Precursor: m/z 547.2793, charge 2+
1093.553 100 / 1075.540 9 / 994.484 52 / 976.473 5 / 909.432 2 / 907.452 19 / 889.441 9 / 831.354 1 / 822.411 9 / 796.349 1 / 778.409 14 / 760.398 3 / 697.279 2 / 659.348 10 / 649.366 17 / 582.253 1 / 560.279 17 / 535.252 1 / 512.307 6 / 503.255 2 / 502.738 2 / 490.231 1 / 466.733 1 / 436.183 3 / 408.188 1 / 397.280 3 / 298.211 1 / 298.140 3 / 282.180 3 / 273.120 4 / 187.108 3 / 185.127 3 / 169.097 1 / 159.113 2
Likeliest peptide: VSEEHDVLR(+10) (confidence 0.99)
PTMs: a heavy SILAC label on R9; Molecular formula: C39[13C]6H74N10[15N]4O17; Calculated mass: 1092.5439 Da; Cleavages seen: 8 of 8; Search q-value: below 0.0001; From protein: Hematopoietic lineage cell-specific protein (HCLS1, P14317); Stretches of unproven order: none
Fragment annotation:
- 185.127: y1
- 298.211: y2
- 397.280: y3
- 512.307: y4
- 649.366: y5
- 778.409: y6
- 907.452: y7
- 994.484: y8
- 187.108: b2
- 582.253: b5
- 697.279: b6
- 796.349: b7
- 909.432: b8
- 760.398: y6-H2O
- 889.441: y7-H2O
- 976.473: y8-H2O
- 169.097: b2-H2O
- 298.140: b3-H2O
- 159.113: a2
- 1093.553: precursor

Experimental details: The analysed material came from Homo sapiens. Jurkat-PD-1-OST cells mixed with SILAC heavy (Lys8/Arg10) Raji cells plus SEE, lysed in n-dodecyl-β-maltoside, Strep-Tactin affinity purification, trypsin digestion; Orbitrap Fusion Lumos HCD data-dependent acquisition. Conditions of this sample: strain: Jurkat T cells with heavy-labelled Raji B cells; material: PD-1-OST affinity-purified complexes from cell lysate; extract: Strep-Tactin affinity purification. Proteins were proteolysed with trypsin. Note that the instrument was Orbitrap Fusion Lumos. Fragment m/z values are singly charged equivalents where a charge could be assigned, and as recorded otherwise.